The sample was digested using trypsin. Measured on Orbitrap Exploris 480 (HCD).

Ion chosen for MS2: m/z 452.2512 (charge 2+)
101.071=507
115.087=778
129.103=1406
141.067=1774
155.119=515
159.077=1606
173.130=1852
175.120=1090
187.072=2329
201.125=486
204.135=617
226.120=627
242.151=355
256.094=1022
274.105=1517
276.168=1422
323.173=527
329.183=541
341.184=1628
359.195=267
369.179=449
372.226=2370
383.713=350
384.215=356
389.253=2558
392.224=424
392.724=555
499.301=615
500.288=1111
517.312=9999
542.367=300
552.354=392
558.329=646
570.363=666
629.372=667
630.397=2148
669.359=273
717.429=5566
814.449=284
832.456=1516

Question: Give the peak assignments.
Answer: {"101.07": "imm(Q)", "159.08": "a2", "173.13": "internal SI-CO", "175.12": "y1", "187.07": "b2", "201.13": "internal SI", "242.15": "internal IQ", "256.09": "b3-H2O", "274.11": "b3", "276.17": "y2", "329.18": "internal SIQ", "369.18": "b4-H2O", "372.23": "y3-NH3", "389.25": "y3", "499.30": "y4-H2O", "500.29": "y4-NH3", "517.31": "y4", "630.40": "y5", "717.43": "y6", "814.45": "y7-H2O", "832.46": "y7"}

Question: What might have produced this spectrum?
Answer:
#1 ADSIQITR (prob. 0.99)

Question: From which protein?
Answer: DUF1540 domain-containing protein (DEACI_2600, A0A8S0W8M6), residues 24 to 31.

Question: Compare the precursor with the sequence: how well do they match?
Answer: The error is +6.3 ppm relative to the theoretical m/z of 452.2483.

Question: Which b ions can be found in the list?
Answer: b2 and b3.

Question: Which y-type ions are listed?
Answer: y1, y2, y3, y4, y5, y6 and y7.